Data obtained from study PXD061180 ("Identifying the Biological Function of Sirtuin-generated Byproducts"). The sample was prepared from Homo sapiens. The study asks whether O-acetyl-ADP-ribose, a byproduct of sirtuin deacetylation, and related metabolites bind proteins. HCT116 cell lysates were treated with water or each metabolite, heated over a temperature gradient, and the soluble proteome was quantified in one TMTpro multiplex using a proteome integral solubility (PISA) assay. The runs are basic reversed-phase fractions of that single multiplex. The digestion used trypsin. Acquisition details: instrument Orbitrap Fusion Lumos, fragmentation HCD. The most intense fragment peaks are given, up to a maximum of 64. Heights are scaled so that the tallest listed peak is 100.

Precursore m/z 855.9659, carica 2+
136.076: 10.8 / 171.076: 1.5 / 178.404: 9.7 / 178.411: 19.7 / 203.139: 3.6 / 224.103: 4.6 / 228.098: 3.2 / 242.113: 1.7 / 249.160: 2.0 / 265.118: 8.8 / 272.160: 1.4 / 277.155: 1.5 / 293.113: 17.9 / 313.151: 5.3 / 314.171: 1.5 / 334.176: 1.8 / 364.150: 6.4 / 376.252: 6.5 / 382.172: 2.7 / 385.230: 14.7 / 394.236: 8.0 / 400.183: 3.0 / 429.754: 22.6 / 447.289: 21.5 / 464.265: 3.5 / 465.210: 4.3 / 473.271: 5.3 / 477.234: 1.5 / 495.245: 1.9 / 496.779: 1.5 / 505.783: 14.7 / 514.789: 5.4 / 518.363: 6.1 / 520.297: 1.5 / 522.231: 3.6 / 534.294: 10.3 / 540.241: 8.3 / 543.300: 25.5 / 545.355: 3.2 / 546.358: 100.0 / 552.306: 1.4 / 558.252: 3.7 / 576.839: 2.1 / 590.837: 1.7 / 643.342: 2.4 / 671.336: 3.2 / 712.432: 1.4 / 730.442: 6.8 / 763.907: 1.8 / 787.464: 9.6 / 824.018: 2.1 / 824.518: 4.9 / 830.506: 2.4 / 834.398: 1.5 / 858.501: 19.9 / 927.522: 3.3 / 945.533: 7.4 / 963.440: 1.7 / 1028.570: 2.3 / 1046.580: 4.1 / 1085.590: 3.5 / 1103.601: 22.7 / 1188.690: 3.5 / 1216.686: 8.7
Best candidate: (tmtpro)-AAVPSGASTGIYEAL
Chance of being right: 0.99
Other contenders: none found
Molecular formula: C70[13C]7H124N16[15N]2O25
Theoretical neutral mass: 1709.9161 Da
Error: +0.7 ppm
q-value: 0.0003
Peptide ends: one end was not made by the enzyme
Residues whose order the peaks leave open: P4-S5, Y12-E13, A14-L15
Ions assigned: imm Y 136.076, y(2) 203.139, int PSG-H2O 224.103, int PSG 242.113, int IY-CO 249.160, int YE-CO 265.118, int TGI 272.160, int IY 277.155, int YE 293.113, int PSGA 313.151, y(3)-H2O 314.171, int GIY 334.176, int YEA 364.150, b(1) 376.252, int PSGAS 400.183, b(2) 447.289, y(4)-H2O 477.234, y(4) 495.245, a(3) 518.363, b(3) 546.358, b(5)-H2O 712.432, b(5) 730.442, b(6) 787.464, a(7) 830.506, b(7) 858.501, b(8)-H2O 927.522, b(8) 945.533, b(9)-H2O 1028.570, b(9) 1046.580, b(10)-H2O 1085.590, b(10) 1103.601, a(11) 1188.690, b(11) 1216.686